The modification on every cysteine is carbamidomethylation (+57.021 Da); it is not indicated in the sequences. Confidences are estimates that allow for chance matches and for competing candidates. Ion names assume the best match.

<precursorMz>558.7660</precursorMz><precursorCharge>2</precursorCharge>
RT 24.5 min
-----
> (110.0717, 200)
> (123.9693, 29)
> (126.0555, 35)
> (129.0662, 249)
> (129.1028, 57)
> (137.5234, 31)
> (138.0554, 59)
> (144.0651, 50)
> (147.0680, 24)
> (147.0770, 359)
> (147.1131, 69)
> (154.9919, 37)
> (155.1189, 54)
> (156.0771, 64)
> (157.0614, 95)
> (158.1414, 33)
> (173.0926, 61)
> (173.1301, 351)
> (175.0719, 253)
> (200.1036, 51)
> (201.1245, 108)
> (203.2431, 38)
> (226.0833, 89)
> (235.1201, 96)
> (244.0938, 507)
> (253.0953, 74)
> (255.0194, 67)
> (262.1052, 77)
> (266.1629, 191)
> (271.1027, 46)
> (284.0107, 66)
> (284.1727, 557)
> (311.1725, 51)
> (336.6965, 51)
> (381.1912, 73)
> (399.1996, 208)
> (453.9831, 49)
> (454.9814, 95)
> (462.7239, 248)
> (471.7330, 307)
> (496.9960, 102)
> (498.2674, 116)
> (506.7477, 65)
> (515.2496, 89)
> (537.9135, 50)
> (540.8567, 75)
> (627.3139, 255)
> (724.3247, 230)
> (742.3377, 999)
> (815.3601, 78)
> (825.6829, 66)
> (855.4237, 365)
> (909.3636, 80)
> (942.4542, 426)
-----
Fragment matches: {"y(1)+": 147.1131, "y(2)+": 284.1727, "y(3)+": 399.1996, "y(4)+": 498.2674, "y(5)+": 627.3139, "y(6)+": 742.3377, "y(7)+": 855.4237, "y(8)+": 942.4542, "y(8)++": 471.7330, "y(9)++": 515.2496, "b(2)+": 175.0719, "b(3)+": 262.1052, "y(1)-H2O+": 129.1028, "y(2)-H2O+": 266.1629, "y(3)-H2O+": 381.1912, "y(6)-H2O+": 724.3247, "y(8)-H2O++": 462.7239, "b(2)-H2O+": 157.0614, "b(3)-H2O+": 244.0938, "a(2)+": 147.0770, "internal SL-CO": 173.1301, "internal SL": 201.1245, "internal DH": 253.0953, "imm. H": 110.0717}
Possible sequences:
1. SSSLDEVDHK	99%
Modified residues: none
Calculated mass: 1115.5095 Da
Precursor neutral mass: 1115.517 Da

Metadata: The sample under study is from Homo sapiens. Tandem mass spectra were obtained by HCD.